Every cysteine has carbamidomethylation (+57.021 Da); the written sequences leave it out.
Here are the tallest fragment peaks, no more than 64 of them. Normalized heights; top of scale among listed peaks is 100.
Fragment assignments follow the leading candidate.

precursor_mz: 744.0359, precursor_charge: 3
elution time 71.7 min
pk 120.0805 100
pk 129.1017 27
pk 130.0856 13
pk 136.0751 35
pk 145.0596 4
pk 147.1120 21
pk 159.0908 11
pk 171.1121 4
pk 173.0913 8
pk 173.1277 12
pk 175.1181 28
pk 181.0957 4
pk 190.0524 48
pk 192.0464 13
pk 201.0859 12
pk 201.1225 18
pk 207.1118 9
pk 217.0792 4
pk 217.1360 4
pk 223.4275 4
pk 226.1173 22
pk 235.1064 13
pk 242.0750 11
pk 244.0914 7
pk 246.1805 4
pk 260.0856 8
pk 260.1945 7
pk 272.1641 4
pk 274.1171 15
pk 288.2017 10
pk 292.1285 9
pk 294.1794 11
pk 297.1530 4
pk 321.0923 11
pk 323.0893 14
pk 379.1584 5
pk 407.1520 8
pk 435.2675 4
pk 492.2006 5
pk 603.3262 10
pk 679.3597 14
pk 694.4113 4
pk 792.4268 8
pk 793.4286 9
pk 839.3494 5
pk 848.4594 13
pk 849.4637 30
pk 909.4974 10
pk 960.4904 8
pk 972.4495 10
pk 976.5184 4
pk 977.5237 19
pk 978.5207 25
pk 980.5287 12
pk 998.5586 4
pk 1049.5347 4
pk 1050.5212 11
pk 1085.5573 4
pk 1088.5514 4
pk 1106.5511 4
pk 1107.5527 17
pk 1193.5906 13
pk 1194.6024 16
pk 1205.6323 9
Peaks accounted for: y1 at 147.1120 | y2 at 294.1794 | y6 at 694.4113 | y8 at 909.4974 | y9 at 980.5287 | y11(2+) at 603.3262 | b2 at 201.0859 | b4 at 492.2006 | y1-H2O at 129.1017 | y1-NH3 at 130.0856 | a2 at 173.0913 | int. PQA at 297.1530 | int. YQD at 407.1520 | immonium F at 120.0805 | immonium Y at 136.0751
Call: EAYQDVAFTPQASQTSVIFK
Posterior probability: 0.90
Could also be: n/a
Bond coverage: 8 of 19 | Measured neutral mass: 2229.086 Da | Order taken from the database: E1-A2, Y3-Q4, D5-T9, P10-Q11, S13-Q14, T15-I18

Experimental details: The sample originates from Mus musculus. Sample conditions: material: male germ cells; fraction: fraction 2. The sample was digested using trypsin. Fragment spectra were generated by HCD and measured on Q Exactive HF.